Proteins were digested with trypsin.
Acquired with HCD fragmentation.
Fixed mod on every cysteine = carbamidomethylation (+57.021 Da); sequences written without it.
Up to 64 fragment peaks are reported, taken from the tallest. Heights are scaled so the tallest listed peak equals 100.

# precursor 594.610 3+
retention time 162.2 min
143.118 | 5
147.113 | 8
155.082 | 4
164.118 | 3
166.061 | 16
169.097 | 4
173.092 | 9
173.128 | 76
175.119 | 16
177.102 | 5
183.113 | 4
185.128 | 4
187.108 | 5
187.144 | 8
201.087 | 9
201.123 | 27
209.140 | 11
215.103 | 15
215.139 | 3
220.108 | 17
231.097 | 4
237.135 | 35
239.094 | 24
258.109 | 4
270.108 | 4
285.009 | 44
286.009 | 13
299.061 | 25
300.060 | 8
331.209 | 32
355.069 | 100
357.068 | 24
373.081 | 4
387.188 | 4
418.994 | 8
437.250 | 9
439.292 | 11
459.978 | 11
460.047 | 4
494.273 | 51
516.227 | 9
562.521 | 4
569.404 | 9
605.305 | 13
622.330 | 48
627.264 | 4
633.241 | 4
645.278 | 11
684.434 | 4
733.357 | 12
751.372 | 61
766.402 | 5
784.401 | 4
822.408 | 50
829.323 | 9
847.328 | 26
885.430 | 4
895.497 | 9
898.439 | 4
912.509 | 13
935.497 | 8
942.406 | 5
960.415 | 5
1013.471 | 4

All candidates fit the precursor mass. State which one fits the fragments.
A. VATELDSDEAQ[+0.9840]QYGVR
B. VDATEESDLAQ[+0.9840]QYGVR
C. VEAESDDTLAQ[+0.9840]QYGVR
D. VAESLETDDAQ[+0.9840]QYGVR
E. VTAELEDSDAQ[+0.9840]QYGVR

B, VDATEESDLAQ[+0.9840]QYGVR. For the b and y ions, the match counts are 7 for A, 13 for B, 10 for C, 8 for D and 8 for E.

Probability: 99%
Interpreted peaks: {"175.119": "y1 +R", "331.209": "y3 +GV", "494.273": "y4 +Y", "622.330": "y5 +Q", "751.372": "y6 +Q[+0.9840]", "822.408": "y7 +A", "935.497": "y8 +L", "215.103": "b2 +VD", "387.188": "b4 +AT", "516.227": "b5 +E", "645.278": "b6 +E", "847.328": "b8 +SD", "960.415": "b9 +L", "605.305": "y5-NH3", "627.264": "b6-H2O", "829.323": "b8-H2O", "942.406": "b9-H2O", "187.108": "a2"}